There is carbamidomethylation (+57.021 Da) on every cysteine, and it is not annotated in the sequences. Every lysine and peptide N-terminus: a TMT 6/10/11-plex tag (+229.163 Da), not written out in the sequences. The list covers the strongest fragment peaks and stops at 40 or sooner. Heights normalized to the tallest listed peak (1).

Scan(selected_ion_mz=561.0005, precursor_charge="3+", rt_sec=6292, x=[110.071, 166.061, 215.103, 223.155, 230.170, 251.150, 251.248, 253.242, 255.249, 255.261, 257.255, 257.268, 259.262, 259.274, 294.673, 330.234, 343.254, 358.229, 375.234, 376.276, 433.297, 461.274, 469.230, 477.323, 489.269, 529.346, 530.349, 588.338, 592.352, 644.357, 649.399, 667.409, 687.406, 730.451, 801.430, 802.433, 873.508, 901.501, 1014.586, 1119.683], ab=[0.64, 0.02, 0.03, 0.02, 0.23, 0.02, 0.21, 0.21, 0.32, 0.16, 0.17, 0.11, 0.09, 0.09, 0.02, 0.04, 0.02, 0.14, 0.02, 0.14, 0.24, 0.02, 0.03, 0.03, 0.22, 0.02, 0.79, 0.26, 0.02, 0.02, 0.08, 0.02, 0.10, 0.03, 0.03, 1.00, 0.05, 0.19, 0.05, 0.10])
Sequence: QMVVDVLHPGK, probability 99%
Monoisotopic mass: 1679.9798 Da
Precursor error: -0.1 ppm
Bonds covered: 10 of 10
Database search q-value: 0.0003
Stretches of unproven order: none
Peak identities: Imm-H 110.071; int VD 215.103; int LH-CO 223.155; intact tag 230.170; int LH 251.150; a1 330.234; b1 358.229; y1 376.276; y2 433.297; a2 461.274; b2 489.269; y3 530.349; b3 588.338; b10-H2O++ 644.357; y4-H2O 649.399; y4 667.409; b4 687.406; b5 802.433; a6 873.508; b6 901.501; b7 1014.586

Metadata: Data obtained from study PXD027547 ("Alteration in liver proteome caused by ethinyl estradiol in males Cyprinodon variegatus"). The origin of the sample is Cyprinodon variegatus. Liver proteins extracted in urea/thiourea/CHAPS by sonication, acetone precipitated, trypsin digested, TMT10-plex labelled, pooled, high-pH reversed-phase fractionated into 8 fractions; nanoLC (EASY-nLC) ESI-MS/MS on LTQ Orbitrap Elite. Conditions of this sample: run type: fraction series; material: liver; sex: male; TMT mix: 5 ethinyl estradiol 100 ng/L pools and 5 solvent control (DMSO) pools; time: 7 days exposure. Protein cleavage by trypsin. Spectrometer: LTQ Orbitrap Elite.